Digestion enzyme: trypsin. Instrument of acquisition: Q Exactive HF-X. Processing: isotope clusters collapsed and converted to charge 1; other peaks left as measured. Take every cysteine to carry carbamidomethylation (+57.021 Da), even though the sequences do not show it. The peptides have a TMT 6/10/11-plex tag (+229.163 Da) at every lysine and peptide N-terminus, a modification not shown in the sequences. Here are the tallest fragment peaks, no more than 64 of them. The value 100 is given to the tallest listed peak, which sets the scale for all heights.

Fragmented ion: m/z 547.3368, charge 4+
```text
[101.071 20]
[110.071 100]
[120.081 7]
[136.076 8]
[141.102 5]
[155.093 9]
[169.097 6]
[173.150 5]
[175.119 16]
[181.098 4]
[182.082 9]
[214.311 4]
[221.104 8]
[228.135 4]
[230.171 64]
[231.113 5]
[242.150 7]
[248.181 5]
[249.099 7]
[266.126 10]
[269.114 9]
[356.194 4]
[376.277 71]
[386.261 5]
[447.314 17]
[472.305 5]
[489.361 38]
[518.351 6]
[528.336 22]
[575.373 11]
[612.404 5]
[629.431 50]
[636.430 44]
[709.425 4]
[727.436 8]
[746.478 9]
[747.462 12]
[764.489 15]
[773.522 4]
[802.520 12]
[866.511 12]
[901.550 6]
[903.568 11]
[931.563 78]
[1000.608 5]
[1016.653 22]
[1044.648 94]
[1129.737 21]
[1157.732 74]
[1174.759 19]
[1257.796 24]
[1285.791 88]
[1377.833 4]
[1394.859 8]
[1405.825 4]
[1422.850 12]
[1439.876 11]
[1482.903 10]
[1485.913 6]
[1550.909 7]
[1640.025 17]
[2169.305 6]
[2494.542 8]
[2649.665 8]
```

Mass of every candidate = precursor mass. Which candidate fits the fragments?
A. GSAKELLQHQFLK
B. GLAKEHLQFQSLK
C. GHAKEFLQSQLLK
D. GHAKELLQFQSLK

A fits best. Ion types: b and y; matched: 12 for A, 3 for B, 2 for C and 3 for D.

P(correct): 99%
Labelled peaks: 110.071 = imm H, 1044.648 = b6, 1285.791 = b8, 931.563 = b5, 1157.732 = b7, 376.277 = y1, 230.171 = whole tag, 636.430 = y3, 489.361 = y2, 1257.796 = a8, 1016.653 = a6, 1129.737 = a7, 101.071 = imm Q, 764.489 = y4, 802.520 = b4, 747.462 = y4-NH3, 1422.850 = b9, 903.568 = a5, 266.126 = internal QH, 746.478 = y4-H2O, 1394.859 = a9, 1550.909 = b10, 120.081 = imm F, 242.150 = internal LQ, 901.550 = y5, 1405.825 = b9-NH3